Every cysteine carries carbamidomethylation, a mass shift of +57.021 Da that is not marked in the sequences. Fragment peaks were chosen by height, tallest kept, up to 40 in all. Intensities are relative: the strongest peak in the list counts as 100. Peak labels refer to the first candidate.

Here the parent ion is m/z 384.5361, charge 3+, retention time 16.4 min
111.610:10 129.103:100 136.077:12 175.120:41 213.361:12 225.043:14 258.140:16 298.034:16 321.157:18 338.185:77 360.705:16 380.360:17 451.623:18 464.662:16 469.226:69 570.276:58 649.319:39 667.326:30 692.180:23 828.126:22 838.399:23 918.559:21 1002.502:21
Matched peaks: {"175.120": "y1 +R", "338.185": "y2 +Y", "469.226": "y3 +M", "570.276": "y4 +T", "667.326": "y5 +P", "321.157": "y2-NH3", "649.319": "y5-H2O", "136.077": "imm Y"}
Candidate sequences:
* VKQEPTMYR, 0.98
Modifications: none
Chemical formula: C50H82N14O15S
Calculated mass: 1150.5805 Da
Error: +5.2 ppm
Intensity explained: 50%
Cleavages seen: 5 of 8
Neutral mass: 1150.586 Da
Stretches of unproven order: V1-E4

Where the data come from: The analysed material came from Homo sapiens. Peptides were generated by digestion with trypsin. For these spectra the fragmentation method was HCD.